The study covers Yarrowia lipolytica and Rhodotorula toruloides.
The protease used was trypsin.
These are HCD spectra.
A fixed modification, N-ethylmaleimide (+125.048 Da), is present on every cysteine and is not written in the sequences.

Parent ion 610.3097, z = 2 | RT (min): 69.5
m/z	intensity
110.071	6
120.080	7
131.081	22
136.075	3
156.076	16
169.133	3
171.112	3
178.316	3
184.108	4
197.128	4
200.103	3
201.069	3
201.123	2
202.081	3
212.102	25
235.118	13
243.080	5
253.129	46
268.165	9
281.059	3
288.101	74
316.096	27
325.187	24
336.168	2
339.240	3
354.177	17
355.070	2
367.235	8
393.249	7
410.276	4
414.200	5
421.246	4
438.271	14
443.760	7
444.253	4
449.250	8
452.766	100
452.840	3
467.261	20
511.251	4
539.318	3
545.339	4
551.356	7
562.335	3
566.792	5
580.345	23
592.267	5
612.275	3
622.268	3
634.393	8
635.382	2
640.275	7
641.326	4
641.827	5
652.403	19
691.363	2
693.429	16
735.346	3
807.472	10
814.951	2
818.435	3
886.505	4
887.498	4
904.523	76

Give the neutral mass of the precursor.
Taking the proton mass 1.00728 off the m/z and then multiplying by 2 gives 1218.605 Da.

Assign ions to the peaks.
  156.076 y1+ +H
  253.129 y2+ +P
  354.177 y3+ +T
  467.261 y4+ +L
  580.345 y5+ +I
  693.429 y6+ +L
  807.472 y7+ +N
  904.523 y8+ +P
  452.766 y8++
  566.792 y9++ +C
  316.096 b2+ +SC
  640.275 b5+ +PNL
  235.118 y2-H2O+
  336.168 y3-H2O+
  449.250 y4-H2O+
  562.335 y5-H2O+
  887.498 y8-NH3+
  443.760 y8-H2O++
  444.253 y8-NH3++
  622.268 b5-H2O+
  735.346 b6-H2O+
  288.101 a2+
  184.108 int(PN-CO)
  212.102 int(PN)
  325.187 int(PNL)
  438.271 int(PNLI)
  551.356 int(PNLIL)
  652.403 int(PNLILT)
  110.071 imm H

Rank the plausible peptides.
SCPNLILTPH
Certainty: 99%

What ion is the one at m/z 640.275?
m/z 640.275 is due to b5+, that is, the first 5 residues (SCPNL), charge 1+.

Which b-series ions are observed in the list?
b2 and b5.

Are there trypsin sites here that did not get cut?
None present.